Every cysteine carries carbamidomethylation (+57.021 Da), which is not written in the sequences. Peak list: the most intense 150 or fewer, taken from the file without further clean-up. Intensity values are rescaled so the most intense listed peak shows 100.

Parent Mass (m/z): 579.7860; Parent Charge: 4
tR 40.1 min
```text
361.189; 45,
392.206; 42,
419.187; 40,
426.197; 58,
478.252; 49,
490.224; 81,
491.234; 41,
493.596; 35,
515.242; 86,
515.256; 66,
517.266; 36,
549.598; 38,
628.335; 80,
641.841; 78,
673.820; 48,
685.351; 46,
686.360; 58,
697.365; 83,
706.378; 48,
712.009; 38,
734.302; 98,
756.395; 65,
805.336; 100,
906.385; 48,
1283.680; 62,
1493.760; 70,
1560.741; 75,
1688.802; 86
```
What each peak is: 419.187 [y_3 +N[Deamidated]ER] | 490.224 [y_4 +A] | 734.302 [y_6 +DE] | 805.336 [y_7 +A] | 906.385 [y_8 +T] | 1560.741 [y_14] | 1688.802 [y_16 +GA] | 515.242 [b_5] | 628.335 [b_6 +L] | 685.351 [b_7 +G] | 756.395 [b_8 +A] | 478.252 [b_10++ +AQ] | 641.841 [b_13++ +KAQ] | 426.197 [b_4-H2O] | 697.365 [b_14-NH3++] | 1493.760 [b_15-H2O]
Proposed sequence: KADEALGAAQKAQQTADEAN[Deamidated]ER - very likely, 90%
Mods: deamidation on N20; Formula: C93H154N30O39; Monoisotopic mass: 2315.0989 Da; Precursor error: +6.9 ppm; Share of listed intensity explained: 67%; Backbone bonds with an ion: 11 of 21; Neutral mass: 2315.115 Da; Residues the ladder does not order: K1-A5, A9-Q10, K11-Q13, D17-E18, N20-R22

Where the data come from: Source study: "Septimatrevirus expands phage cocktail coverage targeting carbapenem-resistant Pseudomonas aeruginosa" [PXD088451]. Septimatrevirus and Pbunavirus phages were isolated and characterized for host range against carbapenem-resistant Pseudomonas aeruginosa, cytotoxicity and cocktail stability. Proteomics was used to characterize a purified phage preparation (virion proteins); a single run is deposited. Proteolysis was carried out with trypsin. Instrument | timsTOF HT.